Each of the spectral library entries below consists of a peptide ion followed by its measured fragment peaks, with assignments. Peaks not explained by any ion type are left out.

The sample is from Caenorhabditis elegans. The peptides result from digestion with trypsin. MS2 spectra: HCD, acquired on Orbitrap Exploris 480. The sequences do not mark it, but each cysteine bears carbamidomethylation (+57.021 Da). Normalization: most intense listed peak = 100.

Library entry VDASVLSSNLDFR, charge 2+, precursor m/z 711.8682
120.080:13 [imm F]
159.076:4 [internal AS]
175.119:16 [y1]
187.070:4 [internal DA]
187.107:9 [a2]
215.101:33 [b2]
256.092:4 [internal DAS-H2O]
258.144:5 [a3]
274.101:5 [internal DAS]
286.139:15 [b3]
322.186:36 [y2]
355.159:40 [b4-H2O]
373.170:23 [b4]
437.211:9 [y3]
444.245:5 [a5]
454.224:7 [b5-H2O]
472.241:6 [b5]
664.341:6 [y5]
751.367:24 [y6]
820.387:4 [y7-H2O]
838.400:84 [y7]
933.469:5 [y8-H2O]
951.483:100 [y8]
1050.545:19 [y9]
1137.583:19 [y10]
1208.617:8 [y11]
1323.652:5 [y12]
Probability: 99%

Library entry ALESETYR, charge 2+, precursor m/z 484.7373
136.075:5 [imm Y]
157.133:88 [a2]
175.118:17 [y1]
185.128:37 [b2]
215.138:7 [internal LE-CO]
243.134:4 [internal LE]
338.181:4 [y2]
439.228:12 [y3]
568.268:7 [y4]
655.301:47 [y5]
784.345:100 [y6]
897.431:4 [y7]
Probability: 99%

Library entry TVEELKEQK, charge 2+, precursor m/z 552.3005
129.102:9 [y1-H2O]
130.086:3 [y1-NH3]
147.112:7 [y1]
173.127:100 [a2]
183.112:1 [b2-H2O]
201.122:31 [b2]
229.116:2 [internal VE]
241.080:1 [internal EE-H2O]
242.184:2 [internal LK]
257.160:2 [y2-H2O]
258.143:4 [y2-NH3]
259.092:4 [internal EE]
275.169:5 [y2]
330.163:4 [b3]
358.160:1 [internal VEE]
372.174:2 [internal EEL]
386.202:4 [y3-H2O]
404.211:4 [y3]
443.235:10 [y7-H2O^2]
452.241:10 [y7^2]
459.204:4 [b4]
500.269:2 [internal EELK]
501.774:7 [y8^2]
515.281:1 [y4-NH3]
532.305:8 [y4]
543.293:3 [precursor-H2O^2]
572.295:1 [b5]
645.389:8 [y5]
756.418:2 [y6-H2O]
774.431:13 [y6]
829.431:3 [b7]
885.462:10 [y7-H2O]
903.472:55 [y7]
1002.539:2 [y8]
Probability: 99%

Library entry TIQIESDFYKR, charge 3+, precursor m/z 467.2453
120.080:4 [imm F]
136.075:3 [imm Y]
175.118:10 [y1]
187.143:100 [a2]
197.128:18 [b2-H2O]
214.154:17 [internal IQ-CO]
215.137:15 [b2]
225.122:3 [internal IE-H2O]
242.149:6 [internal IQ]
243.132:2 [internal IE]
303.213:5 [y2]
307.176:4 [y4^2]
343.198:2 [b3]
353.182:2 [y8^3]
364.684:1 [y5^2]
408.204:9 [y6^2]
463.717:9 [y7-H2O^2]
472.726:8 [y7^2]
529.266:7 [y8^2]
584.290:27 [y9-H2O^2]
584.785:35 [y9-NH3^2]
593.297:3 [y9^2]
613.342:11 [y4]
711.344:1 [y5-NH3]
728.369:6 [y5]
815.401:22 [y6]
926.443:3 [y7-H2O]
927.434:2 [y7-NH3]
944.442:28 [y7]
1057.523:4 [y8]
Probability: 99%

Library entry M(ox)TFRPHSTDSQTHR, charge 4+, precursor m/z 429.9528
156.591:20 [y2^2]
175.117:68 [y1]
221.096:18 [a2]
312.177:48 [y2]
384.685:24 [b6-H2O^2]
413.222:100 [y3]
422.697:19 [y7^2]
423.192:20 [internal PHST]
466.214:19 [y8^2]
490.235:62 [y12^3]
524.255:22 [y4-NH3]
545.238:25 [b9^2]
588.754:23 [b10^2]
628.310:25 [y5]
743.338:27 [y6]
Probability: 99%